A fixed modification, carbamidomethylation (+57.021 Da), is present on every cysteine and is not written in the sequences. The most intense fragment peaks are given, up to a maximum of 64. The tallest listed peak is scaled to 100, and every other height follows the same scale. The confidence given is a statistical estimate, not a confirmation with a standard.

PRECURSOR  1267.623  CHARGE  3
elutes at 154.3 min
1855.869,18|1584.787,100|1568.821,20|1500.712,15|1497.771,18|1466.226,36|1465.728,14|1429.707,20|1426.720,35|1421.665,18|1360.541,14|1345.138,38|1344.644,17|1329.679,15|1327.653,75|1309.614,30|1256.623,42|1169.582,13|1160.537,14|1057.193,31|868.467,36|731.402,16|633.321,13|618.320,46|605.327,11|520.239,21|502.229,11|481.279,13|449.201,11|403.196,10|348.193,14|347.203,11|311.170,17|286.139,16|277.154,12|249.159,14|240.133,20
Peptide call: YLGDLAPAAAGLAGQLSSSAMDTAAAVASETAHLAAETAR (confidence 80%) / YLGDALPAAAGLAGQLSSSAMDTAAAVASETAHLAAETAR (confidence 10%)
Labelled peaks for the first candidate:
240.133 int. APA
249.159 a2
277.154 b2
286.139 int. LGD
311.170 int. APAA
347.203 y3
449.201 b4
481.279 int. PAAAGL
605.327 a6
618.320 y6
633.321 b6
731.402 y7
868.467 y8
1169.582 y11
1256.623 y12
1327.653 y13
1344.644 y28++
1345.138 y28++ isotope
1426.720 y14
1429.707 y30++
1497.771 y15
1500.712 y32++
1568.821 y16
1584.787 y34++

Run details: Species in the dataset: Alteromonas macleodii and Ruegeria pomeroyi DSS-3. Proteins were cut into peptides with trypsin. Acquisition instrument: Orbitrap Fusion.